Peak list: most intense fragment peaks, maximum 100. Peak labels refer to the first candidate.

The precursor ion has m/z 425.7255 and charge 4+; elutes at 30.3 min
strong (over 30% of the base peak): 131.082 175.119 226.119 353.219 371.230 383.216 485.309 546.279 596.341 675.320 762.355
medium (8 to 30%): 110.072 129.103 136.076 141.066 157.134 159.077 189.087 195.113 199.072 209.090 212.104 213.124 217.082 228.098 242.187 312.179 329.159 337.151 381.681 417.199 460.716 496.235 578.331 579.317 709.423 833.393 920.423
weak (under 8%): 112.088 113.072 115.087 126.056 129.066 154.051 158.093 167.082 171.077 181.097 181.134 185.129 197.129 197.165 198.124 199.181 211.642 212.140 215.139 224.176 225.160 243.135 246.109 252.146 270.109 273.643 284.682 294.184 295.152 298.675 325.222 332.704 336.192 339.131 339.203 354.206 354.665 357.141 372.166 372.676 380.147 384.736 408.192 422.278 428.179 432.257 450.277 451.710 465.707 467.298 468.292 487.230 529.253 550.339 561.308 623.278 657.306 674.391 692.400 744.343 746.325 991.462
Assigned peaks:
546.279,y4
596.341,b5
762.355,y6
371.230,b3
131.082,int(AS-28)
175.119,y1
383.216,y3
226.119,int(PQ)
675.320,y5
353.219,b3-18
159.077,int(AS)
381.681,y6(2+)
312.179,y2
709.423,b6
136.076,imm. Y
460.716,y8(2+)
217.082,int(SE)
833.393,y7
417.199,y7(2+)
578.331,b5-18
579.317,b5-17
157.134,int(IA-28)
329.159,y5-18(2+)
920.423,y8
189.087,int(SE-28)
228.098,int(SAS-18)
141.066,int(AS-18)
242.187,b2
496.235,y9(2+)
110.072,imm. H
199.072,int(SE-18)
372.676,y6-18(2+)
657.306,y5-18
354.206,b3-17
451.710,y8-18(2+)
185.129,int(IA)
224.176,b2-18
273.643,y4(2+)
744.343,y6-18
339.203,int(PQI)
408.192,y7-18(2+)
158.093,y1-17
246.109,int(SAS)
487.230,y9-18(2+)
529.253,y4-17
298.675,b5(2+)
692.400,b6-17
295.152,y2-17
372.166,int(YAH)
991.462,y9
225.160,b2-17
198.124,int(PQ-28)
243.135,int(LE)
380.147,int(SEY)
112.088,imm. R-17
215.139,int(LE-28)
Call: KLEPQIASASEYAHR
How sure: high, 99%
Modifications: none | Molecular formula: C74H118N22O24 | Monoisotopic mass: 1698.8689 Da | Error: +2.3 ppm | Matched intensity: 76% | Backbone bonds with an ion: 12 of 14 | Protein match: Perilipin-3 (PLIN3, O60664) | Location: 84-98 | Species: Homo sapiens | Stretches of unproven order: K1-L2, P4-Q5

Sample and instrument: Origin (species): Homo sapiens. The method of fragmentation was HCD.